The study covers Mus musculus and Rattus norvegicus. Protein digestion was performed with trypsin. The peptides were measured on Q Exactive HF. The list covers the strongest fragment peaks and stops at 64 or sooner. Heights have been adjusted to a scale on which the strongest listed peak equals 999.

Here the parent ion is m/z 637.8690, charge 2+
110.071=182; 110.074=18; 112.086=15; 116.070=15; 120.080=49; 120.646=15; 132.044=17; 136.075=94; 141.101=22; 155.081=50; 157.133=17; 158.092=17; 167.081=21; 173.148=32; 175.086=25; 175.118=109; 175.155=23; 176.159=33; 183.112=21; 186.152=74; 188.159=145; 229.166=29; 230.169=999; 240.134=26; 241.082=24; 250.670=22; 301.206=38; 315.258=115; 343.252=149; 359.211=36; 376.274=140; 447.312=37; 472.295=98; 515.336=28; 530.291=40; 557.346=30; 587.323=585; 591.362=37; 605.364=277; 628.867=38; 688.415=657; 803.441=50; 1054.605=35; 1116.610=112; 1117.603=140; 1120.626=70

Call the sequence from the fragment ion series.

The uncharged mass of the precursor at m/z 637.8690 (2+) is 1273.723 Da.

y series, C-terminal end first, starting from the mass of water plus a proton (19.018):
y1 376.274: +357.256 = K(+229.16)
y2 447.312: +71.038 = A
y4 591.362: +144.050 = a mass that would fit G + S
y5 688.415: +97.053 = P
y6 803.441: +115.026 = D
Intact peptide (MH+) less the final y ion: 471.29 = a mass that would fit E + L/I, after taking off the terminal +229.16

b-ion series, N-terminus onward, starting at 1.007 (a proton):
b1 343.252: +342.245 = L/I with the terminal +229.16
b2 472.295: +129.043 = E
b3 587.323: +115.028 = D

Result: [+229.1629]-LEDP<gap 144.050>AK[+229.1629], incomplete where a mass is shown. Read L as L or I.

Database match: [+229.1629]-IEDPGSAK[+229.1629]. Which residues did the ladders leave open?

Gap 144.050 -> GS (144.053)
Total: 1273.728 Da calculated, 1273.723 Da from the precursor.

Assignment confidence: confident
Identified fragments: 230.169 (whole tag); 315.258 (a1); 343.252 (b1); 376.274 (y1); 447.312 (y2); 472.295 (b2); 587.323 (b3); 591.362 (y4); 628.867 (precursor-H2O++); 688.415 (y5); 803.441 (y6)